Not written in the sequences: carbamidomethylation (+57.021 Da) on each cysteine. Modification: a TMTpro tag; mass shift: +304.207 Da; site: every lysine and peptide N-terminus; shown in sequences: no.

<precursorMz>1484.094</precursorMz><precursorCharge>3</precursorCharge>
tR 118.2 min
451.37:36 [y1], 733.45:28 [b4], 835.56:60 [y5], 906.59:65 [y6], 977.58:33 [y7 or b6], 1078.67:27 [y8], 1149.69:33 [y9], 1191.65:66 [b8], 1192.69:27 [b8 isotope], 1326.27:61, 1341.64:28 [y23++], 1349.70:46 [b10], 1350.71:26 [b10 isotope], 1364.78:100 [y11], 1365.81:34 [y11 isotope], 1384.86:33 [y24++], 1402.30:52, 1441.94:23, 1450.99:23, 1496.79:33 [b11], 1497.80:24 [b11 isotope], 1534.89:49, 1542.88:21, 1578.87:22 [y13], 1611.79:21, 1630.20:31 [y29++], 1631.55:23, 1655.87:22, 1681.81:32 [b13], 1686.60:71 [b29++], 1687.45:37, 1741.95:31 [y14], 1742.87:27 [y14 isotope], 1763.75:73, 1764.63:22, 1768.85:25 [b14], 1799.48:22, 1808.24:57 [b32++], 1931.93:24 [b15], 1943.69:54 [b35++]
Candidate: ATQQPFDVSAFNASYSDSGLFGIYTISQATAAGDVIK via the M+1 peak
Match confidence: tentative, 45%
Competing matches: ATQQPFDVSAFN(deam)ASYSDSGLFGIYTISQATAAGDVIK (speculative, 30%); ATQQPFDVSAFNASYSDSGLFGIYTISQ(deam)ATAAGDVIK (speculative, 5%)
Neutral mass: 4449.260 Da (M+1 peak)

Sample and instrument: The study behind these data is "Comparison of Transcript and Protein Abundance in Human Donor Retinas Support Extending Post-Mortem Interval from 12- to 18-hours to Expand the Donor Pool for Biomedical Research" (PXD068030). Organism: Homo sapiens. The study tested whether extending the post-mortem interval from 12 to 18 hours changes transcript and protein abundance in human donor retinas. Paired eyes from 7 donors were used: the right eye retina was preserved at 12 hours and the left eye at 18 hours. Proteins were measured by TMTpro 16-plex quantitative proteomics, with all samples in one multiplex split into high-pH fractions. Experimental condition: material: retina (macular punch inferior to fovea); mixed in multiplex: post-mortem interval 12 h and 18 h, 7 donors; fraction: high pH fraction 32% acetonitrile. For digestion, trypsin was used. These are CID spectra acquired on Orbitrap Eclipse. Fragments were measured at unit resolution, so match them within 0.5 m/z.